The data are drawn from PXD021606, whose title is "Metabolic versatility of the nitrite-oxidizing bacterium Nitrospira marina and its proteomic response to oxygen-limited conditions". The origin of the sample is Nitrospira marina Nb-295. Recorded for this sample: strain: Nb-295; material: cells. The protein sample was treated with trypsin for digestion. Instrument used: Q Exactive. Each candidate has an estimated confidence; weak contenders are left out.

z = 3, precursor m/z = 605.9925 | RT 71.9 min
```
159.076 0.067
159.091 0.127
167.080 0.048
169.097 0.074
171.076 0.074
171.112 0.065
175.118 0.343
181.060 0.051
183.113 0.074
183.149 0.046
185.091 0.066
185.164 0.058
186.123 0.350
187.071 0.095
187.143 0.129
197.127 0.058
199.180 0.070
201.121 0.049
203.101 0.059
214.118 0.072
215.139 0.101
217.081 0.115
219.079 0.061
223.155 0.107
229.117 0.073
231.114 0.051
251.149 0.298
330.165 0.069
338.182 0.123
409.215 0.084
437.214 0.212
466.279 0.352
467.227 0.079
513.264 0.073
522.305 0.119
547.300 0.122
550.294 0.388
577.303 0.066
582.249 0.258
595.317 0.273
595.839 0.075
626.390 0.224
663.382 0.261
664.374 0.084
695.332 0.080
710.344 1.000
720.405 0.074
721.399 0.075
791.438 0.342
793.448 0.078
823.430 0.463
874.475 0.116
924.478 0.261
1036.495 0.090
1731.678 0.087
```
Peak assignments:
* 466.279 = y3
* 595.317 = y4
* 710.344 = y5
* 823.430 = y6
* 924.478 = y7
* 513.264 = y8^2
* 577.303 = y10^2
* 187.071 = b2
* 437.214 = b4
* 550.294 = b5
* 663.382 = b6
* 720.405 = b7
* 791.438 = b8
* 874.475 = b9-18
* 159.076 = a2
* 409.215 = a4
* 522.305 = a5
* 171.112 = internal-IG
* 185.091 = internal-TT-18
* 187.143 = internal-TL-28
* 197.127 = internal-TL-18
* 201.121 = internal-LD-28
* 203.101 = internal-TT
* 215.139 = internal-TL
* 223.155 = internal-LH-28
* 229.117 = internal-LD
* 251.149 = internal-LH
* 330.165 = internal-TLD
Sequence: GELHLIGATTLDEYRK - 99%
Formula: C80H130N22O26
Calculated monoisotopic mass: 1814.9527 Da
Share of listed intensity explained: 64%
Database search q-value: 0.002
Protein: Chaperone protein ClpB (clpB, A0A0K2GCG7)
Location: 305-320
Precursor neutral mass: 1814.956 Da
Residues whose order the peaks leave open: G1-E2, L3-H4, Y14-K16